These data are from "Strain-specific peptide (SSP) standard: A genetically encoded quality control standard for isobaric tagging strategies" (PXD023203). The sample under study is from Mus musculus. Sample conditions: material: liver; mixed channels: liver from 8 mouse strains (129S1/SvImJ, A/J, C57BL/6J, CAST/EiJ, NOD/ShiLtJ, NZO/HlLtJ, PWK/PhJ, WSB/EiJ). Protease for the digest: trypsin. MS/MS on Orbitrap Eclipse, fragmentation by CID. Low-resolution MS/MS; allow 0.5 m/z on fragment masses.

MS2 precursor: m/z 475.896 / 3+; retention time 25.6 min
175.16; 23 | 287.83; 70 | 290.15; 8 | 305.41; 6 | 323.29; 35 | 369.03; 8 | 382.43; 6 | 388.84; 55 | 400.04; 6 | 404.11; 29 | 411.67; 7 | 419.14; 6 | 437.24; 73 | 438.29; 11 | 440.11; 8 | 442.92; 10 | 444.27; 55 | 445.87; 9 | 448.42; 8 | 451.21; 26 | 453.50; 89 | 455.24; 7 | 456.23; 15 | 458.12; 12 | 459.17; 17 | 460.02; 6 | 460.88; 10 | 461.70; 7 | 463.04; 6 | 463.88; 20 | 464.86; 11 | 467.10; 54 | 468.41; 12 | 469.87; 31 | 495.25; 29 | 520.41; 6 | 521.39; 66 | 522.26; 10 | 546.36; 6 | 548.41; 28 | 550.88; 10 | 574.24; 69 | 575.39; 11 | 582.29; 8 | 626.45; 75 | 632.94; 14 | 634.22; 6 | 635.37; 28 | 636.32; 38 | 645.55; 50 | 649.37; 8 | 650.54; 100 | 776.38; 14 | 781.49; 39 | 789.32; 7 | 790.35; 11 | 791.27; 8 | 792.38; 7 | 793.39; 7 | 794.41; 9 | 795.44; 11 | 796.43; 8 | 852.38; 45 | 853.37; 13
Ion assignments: 175.16 y1 +R; 290.15 y2 +D; 437.24 y3 +F; 574.24 y4 +H; 287.83 y4++; 645.55 y5 +A; 323.29 y5++; 776.38 y6 +M; 388.84 y6++; 453.50 y7++ +E; 521.39 b2 +(tmtpro)-TD; 650.54 b3 +E; 781.49 b4 +M; 852.38 b5 +A; 495.25 b6++ +H; 626.45 b8++ +FD; 419.14 y3-H2O; 382.43 b4-H2O++; 469.87 prec-H2O+++; 438.29 y3 isotope; 522.26 b2 isotope; 575.39 y4 isotope; 853.37 b5 isotope
Candidates:
- (tmtpro)-TDEMAHFDR, probability 99%
Chemical formula: C54[13C]7H93N15[15N]2O20S
Explained intensity: 62%
Bond coverage: 7 of 8
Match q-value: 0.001
Measured neutral mass: 1424.666 Da
Order not fixed by the main ion series: T1-D2